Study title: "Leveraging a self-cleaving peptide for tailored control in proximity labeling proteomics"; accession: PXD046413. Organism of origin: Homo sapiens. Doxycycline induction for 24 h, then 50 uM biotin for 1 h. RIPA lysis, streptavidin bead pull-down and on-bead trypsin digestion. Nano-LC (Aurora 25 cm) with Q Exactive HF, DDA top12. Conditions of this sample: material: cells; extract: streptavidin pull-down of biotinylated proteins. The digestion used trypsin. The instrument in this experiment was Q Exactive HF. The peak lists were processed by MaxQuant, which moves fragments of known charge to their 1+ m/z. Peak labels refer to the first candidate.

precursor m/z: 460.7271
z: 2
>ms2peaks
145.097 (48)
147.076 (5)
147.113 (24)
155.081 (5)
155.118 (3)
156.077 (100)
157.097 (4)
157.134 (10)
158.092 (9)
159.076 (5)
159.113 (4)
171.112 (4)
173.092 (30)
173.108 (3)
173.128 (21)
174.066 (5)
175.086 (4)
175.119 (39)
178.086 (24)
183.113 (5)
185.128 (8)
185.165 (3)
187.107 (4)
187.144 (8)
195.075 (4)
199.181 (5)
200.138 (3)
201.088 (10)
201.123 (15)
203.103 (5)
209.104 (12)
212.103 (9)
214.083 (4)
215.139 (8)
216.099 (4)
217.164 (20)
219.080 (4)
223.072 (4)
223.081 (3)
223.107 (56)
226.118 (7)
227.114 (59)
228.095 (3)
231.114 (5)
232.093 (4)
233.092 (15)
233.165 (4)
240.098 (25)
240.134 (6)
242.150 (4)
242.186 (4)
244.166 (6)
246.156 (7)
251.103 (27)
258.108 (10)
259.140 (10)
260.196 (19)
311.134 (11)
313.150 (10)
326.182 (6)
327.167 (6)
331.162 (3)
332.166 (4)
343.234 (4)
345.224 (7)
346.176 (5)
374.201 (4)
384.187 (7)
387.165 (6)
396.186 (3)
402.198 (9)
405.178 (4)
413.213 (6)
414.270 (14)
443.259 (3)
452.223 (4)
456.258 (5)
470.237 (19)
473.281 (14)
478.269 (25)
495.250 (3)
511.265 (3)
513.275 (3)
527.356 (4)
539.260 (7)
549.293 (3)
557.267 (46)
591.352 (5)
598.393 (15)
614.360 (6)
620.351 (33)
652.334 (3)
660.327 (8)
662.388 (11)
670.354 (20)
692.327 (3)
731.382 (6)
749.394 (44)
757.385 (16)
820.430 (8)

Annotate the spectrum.
y1 156.077, y2 227.114, y3 326.182, y4 413.213, y5 470.237, y6 557.267, y7 670.354, y8 757.385, b2 251.103, y2-H2O 209.104, y5-H2O 452.223, y6-H2O 539.260, y7-H2O 652.334, b2-H2O 233.092, b3-H2O 346.176, a2 223.107, internal SGS-H2O 214.083, internal SGS 232.093, internal SGSV 331.162

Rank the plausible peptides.
YSLSGSVAH (secure)

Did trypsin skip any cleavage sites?
Missed sites: 0.